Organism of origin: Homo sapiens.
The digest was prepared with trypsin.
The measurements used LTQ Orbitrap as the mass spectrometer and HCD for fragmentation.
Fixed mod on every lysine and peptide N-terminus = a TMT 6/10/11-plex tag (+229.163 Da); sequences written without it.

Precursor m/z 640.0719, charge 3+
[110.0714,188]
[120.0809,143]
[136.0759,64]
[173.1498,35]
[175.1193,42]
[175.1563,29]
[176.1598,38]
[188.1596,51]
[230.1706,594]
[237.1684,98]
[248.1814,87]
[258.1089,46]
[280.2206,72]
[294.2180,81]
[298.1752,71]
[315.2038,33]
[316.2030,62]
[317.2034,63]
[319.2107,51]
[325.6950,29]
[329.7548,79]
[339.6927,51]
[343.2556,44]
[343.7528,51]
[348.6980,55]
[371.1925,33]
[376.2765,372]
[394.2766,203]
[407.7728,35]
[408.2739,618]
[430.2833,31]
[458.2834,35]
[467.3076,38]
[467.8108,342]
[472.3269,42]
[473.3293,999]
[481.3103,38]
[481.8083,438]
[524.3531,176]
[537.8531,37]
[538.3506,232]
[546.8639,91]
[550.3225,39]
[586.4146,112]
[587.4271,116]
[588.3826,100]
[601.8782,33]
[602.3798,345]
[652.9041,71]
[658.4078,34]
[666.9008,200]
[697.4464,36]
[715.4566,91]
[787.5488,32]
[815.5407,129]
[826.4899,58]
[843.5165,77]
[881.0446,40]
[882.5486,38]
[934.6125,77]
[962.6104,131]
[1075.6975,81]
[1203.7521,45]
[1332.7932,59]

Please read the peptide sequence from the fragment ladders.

The precursor at m/z 640.0719 with charge 3+ has a neutral mass of 1917.194 Da.

y series (read from the C-terminus; start 19.018, water plus a proton):
y1 376.2765: +357.2587 = K(+229.16)
y2 473.3293: +97.0528 = P
y3 586.4146: +113.0853 = L/I
y4 715.4566: +129.0420 = E
y5 843.5165: +128.0599 = Q
Between the last y ion and the whole peptide (MH+): 1074.68 = a gap that this step does not resolve

b series, read from the N-terminus, starting from a proton (1.007):
b1 587.4271: +586.4198 = K(+229.16) with the terminal +229.16
b3 815.5407: +228.1136 = a gap that fits D + L/I, or E + V (order open)
b4 962.6104: +147.0697 = F
b5 1075.6975: +113.0871 = L/I
b6 1203.7521: +128.0546 = Q
b7 1332.7932: +129.0411 = E
Gap between the last b ion and the whole peptide (MH+, less water): 567.40 = a gap that this step does not resolve

The steps fix K[228.1136 Da]FLQELPK, where a mass stands for residues that they leave open. Each L may be isoleucine.

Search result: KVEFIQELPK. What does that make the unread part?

VE weighs 228.111, for the gap of 228.1136.
The peptide's calculated mass is 1917.191 Da.

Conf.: 99%
Assignments:
m/z 376.28: y1 +K
m/z 473.33: y2 +P
m/z 237.17: y2++
m/z 586.41: y3 +L
m/z 715.46: y4 +E
m/z 843.52: y5 +Q
m/z 587.43: b1 +K
m/z 294.22: b1++
m/z 343.75: b2++ +V
m/z 815.54: b3 +E
m/z 408.27: b3++
m/z 962.61: b4 +F
m/z 481.81: b4++
m/z 1075.70: b5 +I
m/z 538.35: b5++
m/z 1203.75: b6 +Q
m/z 602.38: b6++
m/z 1332.79: b7 +E
m/z 666.90: b7++
m/z 697.45: y4-H2O
m/z 826.49: y5-NH3
m/z 787.55: a3
m/z 934.61: a4
m/z 258.11: int(QE)
m/z 371.19: int(IQE)
m/z 120.08: imm F
m/z 230.17: tag ion